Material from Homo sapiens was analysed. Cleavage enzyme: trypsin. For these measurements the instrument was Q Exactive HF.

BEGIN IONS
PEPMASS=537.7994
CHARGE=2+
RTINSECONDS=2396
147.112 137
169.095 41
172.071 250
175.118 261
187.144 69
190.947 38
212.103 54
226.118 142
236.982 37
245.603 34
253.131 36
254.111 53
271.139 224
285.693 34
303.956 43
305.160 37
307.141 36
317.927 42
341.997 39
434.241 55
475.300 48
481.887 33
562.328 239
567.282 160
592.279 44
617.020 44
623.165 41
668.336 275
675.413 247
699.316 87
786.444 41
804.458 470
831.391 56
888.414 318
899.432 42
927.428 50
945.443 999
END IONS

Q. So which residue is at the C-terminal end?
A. Residue: lysine (K).

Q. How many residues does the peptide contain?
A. 10 amino acid residues.

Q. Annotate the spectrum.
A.
| m/z | ion |
|---|---|
| 147.112 | y1 |
| 475.300 | y4 |
| 562.328 | y5 |
| 675.413 | y6 |
| 804.458 | y7 |
| 172.071 | b2 |
| 271.139 | b3 |
| 786.444 | y7-18 |
| 253.131 | b3-18 |
| 254.111 | b3-17 |

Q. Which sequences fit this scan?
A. NGVELSATRK
P(correct): 99%

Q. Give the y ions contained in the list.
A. y1, y4, y5, y6 and y7.

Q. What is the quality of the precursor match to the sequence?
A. Calculation gives m/z 537.7987, hence an error of +1.2 ppm.

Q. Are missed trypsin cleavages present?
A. Total missed: 1 (after R9).